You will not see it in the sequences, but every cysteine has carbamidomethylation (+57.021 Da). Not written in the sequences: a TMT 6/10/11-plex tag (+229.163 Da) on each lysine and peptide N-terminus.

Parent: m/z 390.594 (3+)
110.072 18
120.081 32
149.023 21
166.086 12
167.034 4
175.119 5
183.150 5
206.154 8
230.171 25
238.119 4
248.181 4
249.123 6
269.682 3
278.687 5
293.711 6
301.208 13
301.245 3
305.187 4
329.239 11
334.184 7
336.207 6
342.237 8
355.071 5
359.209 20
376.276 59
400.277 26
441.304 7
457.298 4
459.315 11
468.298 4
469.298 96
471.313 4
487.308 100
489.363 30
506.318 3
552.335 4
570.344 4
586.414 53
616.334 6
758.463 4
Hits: {"VASPPIK": "99%"}
Mods: only the fixed ones
Chemical formula: C49[13C]8H98N10[15N]2O13
Share of listed intensity explained: 66%
Bond coverage: 6 of 6
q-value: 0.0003
Protein match: Amidophosphoribosyltransferase (Ppat, P35433)
Position in protein: 417-423
Order not shown by the fragments: none
Assignments: [(230.171, "intact tag"), (293.711, "y3++"), (301.245, "a1+"), (329.239, "b1+"), (342.237, "y4++"), (376.276, "y1+"), (400.277, "b2+"), (459.315, "a3+"), (469.298, "b3-H2O+"), (487.308, "b3+"), (489.363, "y2+"), (586.414, "y3+")]

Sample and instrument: The sample material stems from Rattus norvegicus. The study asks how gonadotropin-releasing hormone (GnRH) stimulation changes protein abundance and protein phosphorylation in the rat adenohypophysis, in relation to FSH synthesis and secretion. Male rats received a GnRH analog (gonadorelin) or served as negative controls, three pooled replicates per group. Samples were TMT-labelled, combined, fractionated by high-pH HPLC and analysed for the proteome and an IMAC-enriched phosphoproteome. The sample: material: adenohypophysis; multiplexed conditions: negative control and GnRH (gonadorelin) treated. Enzyme used for proteolysis: trypsin. The instrument was Q Exactive HF, and the fragmentation method was HCD.